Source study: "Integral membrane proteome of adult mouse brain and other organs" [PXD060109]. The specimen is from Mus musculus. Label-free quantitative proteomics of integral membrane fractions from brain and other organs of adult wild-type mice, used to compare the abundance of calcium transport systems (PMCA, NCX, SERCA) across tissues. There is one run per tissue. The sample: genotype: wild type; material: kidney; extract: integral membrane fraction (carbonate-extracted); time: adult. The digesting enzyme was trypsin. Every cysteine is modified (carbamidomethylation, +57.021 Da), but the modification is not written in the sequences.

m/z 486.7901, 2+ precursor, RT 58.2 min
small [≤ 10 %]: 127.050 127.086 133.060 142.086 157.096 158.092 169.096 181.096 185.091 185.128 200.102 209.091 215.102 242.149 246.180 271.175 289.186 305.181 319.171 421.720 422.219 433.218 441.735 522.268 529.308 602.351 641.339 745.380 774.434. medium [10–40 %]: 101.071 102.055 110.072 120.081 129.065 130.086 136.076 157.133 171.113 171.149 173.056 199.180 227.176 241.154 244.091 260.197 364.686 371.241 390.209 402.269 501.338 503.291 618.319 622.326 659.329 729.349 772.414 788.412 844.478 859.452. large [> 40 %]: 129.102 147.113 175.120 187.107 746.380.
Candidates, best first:
1. KDDALIGLK 90%
PTMs: none; Cleavages seen: 3 of 8; Protein: 4-hydroxybenzoate polyprenyltransferase, mitochondrial (Coq2, Q66JT7); Location: 257-265; Precursor neutral mass: 971.566 Da; Order not fixed by the main ion series: D2-G7
Fragment assignments: 129.102 [y1-H2O], 130.086 [y1-NH3], 147.113 [y1], 260.197 [y2], 844.478 [y8]